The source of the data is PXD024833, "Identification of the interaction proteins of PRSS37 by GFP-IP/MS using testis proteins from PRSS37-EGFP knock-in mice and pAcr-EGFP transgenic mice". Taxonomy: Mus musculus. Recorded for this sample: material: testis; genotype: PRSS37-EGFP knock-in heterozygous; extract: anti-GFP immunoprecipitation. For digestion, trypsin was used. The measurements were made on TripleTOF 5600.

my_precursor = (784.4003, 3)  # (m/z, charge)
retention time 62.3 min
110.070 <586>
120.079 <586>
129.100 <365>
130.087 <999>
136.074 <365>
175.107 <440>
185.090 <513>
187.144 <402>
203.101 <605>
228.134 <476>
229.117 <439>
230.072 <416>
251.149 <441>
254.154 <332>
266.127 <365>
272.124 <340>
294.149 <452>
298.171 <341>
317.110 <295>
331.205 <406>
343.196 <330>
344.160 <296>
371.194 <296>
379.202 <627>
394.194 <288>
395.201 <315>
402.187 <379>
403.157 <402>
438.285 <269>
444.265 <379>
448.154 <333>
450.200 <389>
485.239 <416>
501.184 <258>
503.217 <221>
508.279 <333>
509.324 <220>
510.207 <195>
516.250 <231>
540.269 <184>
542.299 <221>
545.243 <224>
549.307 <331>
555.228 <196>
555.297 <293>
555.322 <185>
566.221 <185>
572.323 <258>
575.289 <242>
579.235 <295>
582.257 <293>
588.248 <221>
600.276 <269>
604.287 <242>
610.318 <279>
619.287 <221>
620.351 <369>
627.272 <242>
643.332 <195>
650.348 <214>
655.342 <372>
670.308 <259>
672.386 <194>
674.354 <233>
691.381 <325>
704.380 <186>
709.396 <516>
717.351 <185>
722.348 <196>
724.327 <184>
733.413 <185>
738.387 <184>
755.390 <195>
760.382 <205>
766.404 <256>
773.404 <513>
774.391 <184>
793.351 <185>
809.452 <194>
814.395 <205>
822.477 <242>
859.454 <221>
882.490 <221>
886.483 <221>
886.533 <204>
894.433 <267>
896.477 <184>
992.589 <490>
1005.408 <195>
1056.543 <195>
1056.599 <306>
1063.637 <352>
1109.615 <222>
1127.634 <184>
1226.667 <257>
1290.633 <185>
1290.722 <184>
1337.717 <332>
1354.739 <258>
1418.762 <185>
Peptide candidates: {"TTLDNSTTVQYAGLLHQLTM(ox)K": "fairly confident"}
Mods: oxidation on M20; Formula: C101H167N27O35S; Theoretical neutral mass: 2350.1839 Da; Mass error: -2.0 ppm; Intensity explained: 26%; Bonds covered: 10 of 20; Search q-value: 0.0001; Protein match: Dynein light chain roadblock-type 2 (Dynlrb2, Q9DAJ5); Species: Mus musculus; Precursor neutral mass: 2350.179 Da
Annotated peaks:
  110.07 immonium H
  130.09 y1-NH3+
  136.07 immonium Y
  175.11 a2+
  185.09 b2-H2O+
  203.10 b2+
  294.15 y2+
  298.17 b3-H2O+
  317.11 internal DNS
  395.20 y3+
  508.28 y4+
  555.32 y10-H2O++
  755.39 y6-H2O+
  773.40 y6+
  886.48 y7+
  1056.60 y9+
  1063.64 y10-CH4SO+
  1109.62 y10-H2O+
  1127.63 y10+
  1290.72 y11+
  1418.76 y12+